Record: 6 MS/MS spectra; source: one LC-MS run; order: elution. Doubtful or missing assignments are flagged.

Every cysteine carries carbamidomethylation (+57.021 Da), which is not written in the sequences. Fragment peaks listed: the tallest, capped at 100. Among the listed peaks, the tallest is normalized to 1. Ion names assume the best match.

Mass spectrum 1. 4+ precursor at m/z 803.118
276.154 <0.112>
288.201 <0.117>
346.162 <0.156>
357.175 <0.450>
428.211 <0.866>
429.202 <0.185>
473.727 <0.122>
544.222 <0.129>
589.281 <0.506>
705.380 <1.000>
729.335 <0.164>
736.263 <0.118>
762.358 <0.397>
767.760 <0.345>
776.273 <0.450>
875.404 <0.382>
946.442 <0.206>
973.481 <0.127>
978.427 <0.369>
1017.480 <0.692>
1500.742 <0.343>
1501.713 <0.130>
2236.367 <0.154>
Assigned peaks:
428.211  internal SKPD
1017.480  b11
589.281  y5
875.404  b9
978.427  b30(3+)
946.442  b10
429.202  b9-18(2+)
729.335  b8-17
473.727  b10(2+)
276.154  y2
Likeliest peptide: KGEGTTATEAAPATGSKPDEPGKAGET[+79.9663]PSEEK as its M+1 isotope - 0.45 or KGEGTTATEAAPATGS[+79.9663]KPDEPGKAGETPSEEK as its M+1 isotope - 0.10
Too few site-determining ions to place the modification firmly.

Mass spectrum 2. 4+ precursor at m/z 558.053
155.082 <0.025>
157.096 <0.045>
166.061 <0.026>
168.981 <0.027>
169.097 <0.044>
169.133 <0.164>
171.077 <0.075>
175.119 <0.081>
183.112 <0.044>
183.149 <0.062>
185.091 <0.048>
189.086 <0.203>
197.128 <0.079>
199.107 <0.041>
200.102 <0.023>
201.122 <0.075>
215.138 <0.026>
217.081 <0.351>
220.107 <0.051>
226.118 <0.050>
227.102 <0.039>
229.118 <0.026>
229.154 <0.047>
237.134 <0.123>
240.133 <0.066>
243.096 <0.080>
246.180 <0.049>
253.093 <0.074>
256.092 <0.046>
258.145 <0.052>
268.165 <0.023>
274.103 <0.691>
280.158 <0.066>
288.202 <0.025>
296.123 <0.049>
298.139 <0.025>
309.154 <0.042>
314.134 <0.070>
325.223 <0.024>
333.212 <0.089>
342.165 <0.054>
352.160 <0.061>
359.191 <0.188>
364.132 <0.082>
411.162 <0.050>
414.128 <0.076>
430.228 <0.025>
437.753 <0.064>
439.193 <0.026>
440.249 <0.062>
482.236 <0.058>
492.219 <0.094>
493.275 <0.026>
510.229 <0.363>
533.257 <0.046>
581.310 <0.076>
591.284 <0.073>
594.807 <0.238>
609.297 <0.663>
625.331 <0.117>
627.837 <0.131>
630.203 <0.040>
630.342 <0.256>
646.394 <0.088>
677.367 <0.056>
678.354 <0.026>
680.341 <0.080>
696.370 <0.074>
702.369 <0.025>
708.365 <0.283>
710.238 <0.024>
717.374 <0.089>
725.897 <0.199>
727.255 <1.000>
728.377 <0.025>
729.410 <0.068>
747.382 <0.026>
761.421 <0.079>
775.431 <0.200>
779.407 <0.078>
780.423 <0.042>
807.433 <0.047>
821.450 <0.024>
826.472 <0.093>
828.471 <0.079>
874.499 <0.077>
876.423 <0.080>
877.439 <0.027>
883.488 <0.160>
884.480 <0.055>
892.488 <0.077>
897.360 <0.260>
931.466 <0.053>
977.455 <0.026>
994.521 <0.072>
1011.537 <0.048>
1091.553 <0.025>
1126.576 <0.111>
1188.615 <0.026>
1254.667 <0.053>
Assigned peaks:
274.103  internal DSA
609.297  b6
510.229  b5
708.365  b7
630.342  y6
725.897  y14(2+)
883.488  y9
627.837  y12(2+)
237.134  b2
625.331  internal PVKN[+0.9840]QG
1126.576  y11
492.219  b5-18
826.472  y8
333.212  y3
717.374  y14-17(2+)
761.421  y15(2+)
779.407  b8
591.284  b6-18
994.521  y10-17
314.134  internal PES
729.410  y7
240.133  internal SAV-18
280.158  y5(2+)
440.249  internal PVKN[+0.9840]
352.160  b3
482.236  a5
677.367  y13(2+)
884.480  b18(2+)
1254.667  y12
258.145  internal SAV
411.162  internal HDSA
246.180  y2
296.123  internal PES-18
1011.537  y10
229.154  y2-17
256.092  internal DSA-18
439.193  b4
702.369  b14(2+)
298.139  internal APE
325.223  internal PVK
268.165  internal VAP
Likeliest peptide: VHDSAVVAPVKN[+0.9840]QGPVAPESVK - 0.80 or VHDSAVVAPVKNQ[+0.9840]GPVAPESVK - 0.20
Too few site-determining ions to place the modification firmly.

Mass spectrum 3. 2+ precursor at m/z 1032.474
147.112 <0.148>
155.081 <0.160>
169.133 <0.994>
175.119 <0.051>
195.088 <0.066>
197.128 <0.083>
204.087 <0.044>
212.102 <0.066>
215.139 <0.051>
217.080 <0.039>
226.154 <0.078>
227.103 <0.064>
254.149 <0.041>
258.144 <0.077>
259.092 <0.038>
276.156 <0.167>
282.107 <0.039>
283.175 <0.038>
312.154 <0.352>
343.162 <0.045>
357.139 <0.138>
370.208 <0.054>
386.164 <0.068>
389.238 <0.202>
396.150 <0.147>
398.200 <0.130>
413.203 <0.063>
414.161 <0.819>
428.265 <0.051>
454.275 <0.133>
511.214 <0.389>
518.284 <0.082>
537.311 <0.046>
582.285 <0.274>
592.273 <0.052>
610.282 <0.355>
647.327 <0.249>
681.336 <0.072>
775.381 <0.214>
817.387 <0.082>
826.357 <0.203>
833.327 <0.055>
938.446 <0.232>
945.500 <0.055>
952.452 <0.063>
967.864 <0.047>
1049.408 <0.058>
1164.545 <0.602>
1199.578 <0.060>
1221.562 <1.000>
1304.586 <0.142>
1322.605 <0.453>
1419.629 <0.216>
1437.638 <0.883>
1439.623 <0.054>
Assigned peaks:
1221.562  y10
169.133  internal PV-28
1437.638  y12
414.161  b5-17
1164.545  y9
1322.605  y11
511.214  b6-17
610.282  b7-17
312.154  internal PVD
647.327  y5
938.446  y7
1419.629  y12-18
775.381  y6
826.357  b9-17
389.238  y3
276.156  y2
155.081  internal GP
147.112  y1
1304.586  y11-18
357.139  b4-17
197.128  internal PV
817.387  y14(2+)
518.284  y4
258.144  y2-18
212.102  b2-18
227.103  internal PE
413.203  internal PVDT
254.149  internal GPV
217.080  internal DT
259.092  internal Q[+0.9840]E
Likeliest peptide: QTSGGPVDTGPEYQQ[+0.9840]ELEK - 0.95
Mods: deamidation on Q15 | Calculated monoisotopic mass: 2062.9331 Da | Bonds covered: 12 of 18 | Order not fixed by the main ion series: Q1-G5, P6-V7, P11-E12

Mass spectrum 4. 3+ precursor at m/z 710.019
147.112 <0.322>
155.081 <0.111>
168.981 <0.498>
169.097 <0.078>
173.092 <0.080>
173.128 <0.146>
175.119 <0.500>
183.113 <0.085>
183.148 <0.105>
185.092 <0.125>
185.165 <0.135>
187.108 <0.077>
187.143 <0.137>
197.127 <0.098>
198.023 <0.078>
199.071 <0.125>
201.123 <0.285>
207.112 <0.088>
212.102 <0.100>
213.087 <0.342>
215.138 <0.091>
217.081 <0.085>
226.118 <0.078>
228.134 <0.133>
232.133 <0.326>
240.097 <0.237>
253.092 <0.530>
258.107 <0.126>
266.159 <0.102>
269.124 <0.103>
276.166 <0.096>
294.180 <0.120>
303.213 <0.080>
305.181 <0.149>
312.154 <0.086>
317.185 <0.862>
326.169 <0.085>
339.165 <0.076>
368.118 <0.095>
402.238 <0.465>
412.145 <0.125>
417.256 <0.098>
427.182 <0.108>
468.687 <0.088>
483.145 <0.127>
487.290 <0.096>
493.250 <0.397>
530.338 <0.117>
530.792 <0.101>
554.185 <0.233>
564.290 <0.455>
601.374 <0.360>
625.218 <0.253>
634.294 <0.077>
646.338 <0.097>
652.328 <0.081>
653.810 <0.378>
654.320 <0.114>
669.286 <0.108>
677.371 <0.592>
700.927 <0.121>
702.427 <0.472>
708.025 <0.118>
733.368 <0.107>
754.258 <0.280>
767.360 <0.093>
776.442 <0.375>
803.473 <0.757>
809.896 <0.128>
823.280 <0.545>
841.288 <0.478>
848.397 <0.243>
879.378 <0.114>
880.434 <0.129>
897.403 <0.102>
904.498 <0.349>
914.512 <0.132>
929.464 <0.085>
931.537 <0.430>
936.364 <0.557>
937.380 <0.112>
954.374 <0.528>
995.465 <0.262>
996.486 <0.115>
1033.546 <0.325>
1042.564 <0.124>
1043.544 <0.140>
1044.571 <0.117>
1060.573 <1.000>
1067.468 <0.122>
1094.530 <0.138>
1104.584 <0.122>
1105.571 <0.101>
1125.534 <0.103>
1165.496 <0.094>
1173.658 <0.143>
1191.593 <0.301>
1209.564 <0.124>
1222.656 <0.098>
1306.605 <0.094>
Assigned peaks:
1060.573  y9
803.473  y7
936.364  b9-18
823.280  b8-18
253.092  b2
954.374  b9
175.119  y1
841.288  b8
702.427  y6
402.238  y7(2+)
931.537  y8
601.374  y5
201.123  internal SL
754.258  b7
625.218  b6
240.097  internal EQ-18
554.185  b5
173.128  internal SL-28
1173.658  y10
1043.544  y9-17
228.134  internal LN
914.512  y8-17
483.145  b4
258.107  internal EQ
412.145  b8-18(2+)
199.071  internal ES-18
1042.564  y9-18
1067.468  b10
530.338  y4
155.081  internal TA-18
530.792  y9(2+)
417.256  y3
368.118  b3
468.687  b9-18(2+)
929.464  y17-17(2+)
183.113  internal SL-18
217.081  internal ES
173.092  internal TA
303.213  y2
Likeliest peptide: DHDDAAESLIEQTTALNKR as its M+1 isotope - 0.99
Mods: none | Calculated monoisotopic mass: 2126.0240 Da | Bonds covered: 17 of 18 | Order not fixed by the main ion series: D1-H2

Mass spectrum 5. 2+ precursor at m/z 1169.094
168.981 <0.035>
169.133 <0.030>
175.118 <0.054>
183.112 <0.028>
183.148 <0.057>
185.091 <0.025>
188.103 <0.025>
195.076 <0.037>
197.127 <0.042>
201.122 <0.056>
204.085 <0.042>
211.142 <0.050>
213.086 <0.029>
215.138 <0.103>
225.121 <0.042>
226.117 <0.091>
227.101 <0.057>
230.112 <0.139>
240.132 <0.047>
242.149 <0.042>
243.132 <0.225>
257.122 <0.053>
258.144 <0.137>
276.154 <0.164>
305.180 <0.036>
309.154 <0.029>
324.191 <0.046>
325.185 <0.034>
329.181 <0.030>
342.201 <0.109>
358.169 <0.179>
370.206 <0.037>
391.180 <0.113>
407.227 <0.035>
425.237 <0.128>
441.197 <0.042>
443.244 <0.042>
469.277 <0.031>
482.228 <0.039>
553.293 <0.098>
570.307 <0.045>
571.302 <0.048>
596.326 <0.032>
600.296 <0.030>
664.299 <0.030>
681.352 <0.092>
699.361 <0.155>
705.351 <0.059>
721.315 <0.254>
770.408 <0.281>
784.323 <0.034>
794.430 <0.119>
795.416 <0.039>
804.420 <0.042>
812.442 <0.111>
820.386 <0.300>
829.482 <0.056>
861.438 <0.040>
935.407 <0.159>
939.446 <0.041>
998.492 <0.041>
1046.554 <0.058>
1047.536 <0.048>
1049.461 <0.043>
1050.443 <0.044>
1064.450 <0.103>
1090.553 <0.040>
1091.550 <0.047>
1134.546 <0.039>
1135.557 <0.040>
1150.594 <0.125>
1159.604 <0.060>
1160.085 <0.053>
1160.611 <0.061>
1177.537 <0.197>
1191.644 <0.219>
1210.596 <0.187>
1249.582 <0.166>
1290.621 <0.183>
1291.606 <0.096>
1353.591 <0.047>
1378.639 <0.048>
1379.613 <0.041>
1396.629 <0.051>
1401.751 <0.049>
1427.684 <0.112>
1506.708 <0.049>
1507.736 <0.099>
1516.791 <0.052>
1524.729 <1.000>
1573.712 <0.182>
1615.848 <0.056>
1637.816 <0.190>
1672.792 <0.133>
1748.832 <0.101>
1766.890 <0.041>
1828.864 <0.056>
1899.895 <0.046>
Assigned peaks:
1524.729  y13
820.386  y7
721.315  y6
243.132  b2
1177.537  y10
1637.816  y14
1290.621  y11
358.169  internal TQQ
276.154  y2
935.407  y8
699.361  b6
230.112  internal TQ
258.144  y2-18
425.237  b4-18
794.430  b7-18
391.180  y3
1427.684  y12
812.442  b7
342.201  b3
1064.450  y9
215.138  a2
1748.832  y15-17
553.293  b5-18
681.352  b6-18
1159.604  p-18(2+)
705.351  internal PHLLED
1046.554  b9
183.148  internal LP-28
1615.848  b14
201.122  internal VT
257.122  internal QQ
1160.085  p-17(2+)
1516.791  b13
211.142  internal LP
1506.708  y13-18
1401.751  b12
571.302  b5
1047.536  y18(2+)
324.191  b3-18
443.244  b4
225.121  b2-18
242.149  internal QL
795.416  b7-17
370.206  internal QQL
664.299  y5
329.181  internal VTQ
183.112  internal VT-18
Likeliest peptide: ELVTQQLPHLLEDVGCLDEK as its M+1 isotope - 0.99
Mods: only the fixed ones | Calculated monoisotopic mass: 2335.1730 Da | Bonds covered: 16 of 19 | Organism: Macaca mulatta | Order not fixed by the main ion series: E1-L2, C16-L17, E19-K20

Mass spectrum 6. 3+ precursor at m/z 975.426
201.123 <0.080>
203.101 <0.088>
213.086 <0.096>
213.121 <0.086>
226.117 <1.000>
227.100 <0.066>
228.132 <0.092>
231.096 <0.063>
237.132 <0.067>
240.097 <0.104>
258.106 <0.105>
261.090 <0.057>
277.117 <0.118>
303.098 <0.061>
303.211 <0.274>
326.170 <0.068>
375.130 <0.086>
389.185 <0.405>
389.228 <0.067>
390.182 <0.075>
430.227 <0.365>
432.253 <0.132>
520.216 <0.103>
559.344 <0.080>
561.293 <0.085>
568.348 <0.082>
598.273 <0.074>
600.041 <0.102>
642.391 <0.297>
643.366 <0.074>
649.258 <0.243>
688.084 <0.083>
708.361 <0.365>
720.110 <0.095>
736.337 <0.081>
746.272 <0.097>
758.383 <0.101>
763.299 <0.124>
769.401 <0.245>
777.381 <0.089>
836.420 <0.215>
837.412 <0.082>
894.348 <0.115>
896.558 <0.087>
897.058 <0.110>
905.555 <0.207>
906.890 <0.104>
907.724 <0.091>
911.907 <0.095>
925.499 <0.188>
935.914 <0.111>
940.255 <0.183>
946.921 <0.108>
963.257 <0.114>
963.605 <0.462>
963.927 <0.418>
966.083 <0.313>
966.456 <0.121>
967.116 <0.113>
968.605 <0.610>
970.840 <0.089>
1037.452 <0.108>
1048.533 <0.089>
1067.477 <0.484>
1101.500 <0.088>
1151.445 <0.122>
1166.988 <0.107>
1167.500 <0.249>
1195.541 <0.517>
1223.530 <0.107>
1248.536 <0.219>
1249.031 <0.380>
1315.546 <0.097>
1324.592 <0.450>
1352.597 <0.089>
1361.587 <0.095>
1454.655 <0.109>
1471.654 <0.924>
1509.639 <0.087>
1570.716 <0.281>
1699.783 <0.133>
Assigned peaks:
1249.031  y19(2+)
708.361  y5
303.211  y2
1167.500  y18(2+)
836.420  y6
432.253  y3
1151.445  b10-17
1037.452  y16(2+)
1361.587  y21(2+)
1352.597  y21-18(2+)
203.101  b2
561.293  y4
Likeliest peptide: TTPQYMEGMEQ[+0.9840]VFEQCQQFEEKR - 0.30 or TTPQYMEGMEQVFEQ[+0.9840]CQQFEEKR - 0.25 or TTPQYMEGMEQVFEQCQ[+0.9840]QFEEKR - 0.20 or TTPQYMEGMEQVFEQCQQFEEKR as its M+1 isotope - 0.05

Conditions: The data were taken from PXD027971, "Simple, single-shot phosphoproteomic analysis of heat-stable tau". The study covers Macaca mulatta and Rattus norvegicus. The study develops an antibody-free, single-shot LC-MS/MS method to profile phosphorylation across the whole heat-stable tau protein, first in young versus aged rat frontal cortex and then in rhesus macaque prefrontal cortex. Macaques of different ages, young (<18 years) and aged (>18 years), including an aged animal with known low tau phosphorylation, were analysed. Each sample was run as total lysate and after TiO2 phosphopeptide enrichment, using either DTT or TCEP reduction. Sample conditions: material: dorsolateral prefrontal cortex; time: 15.5 years of age; age group: young; extract: heat-stable fraction, total lysate (unenriched). Protease: trypsin. Instrument = Q Exactive.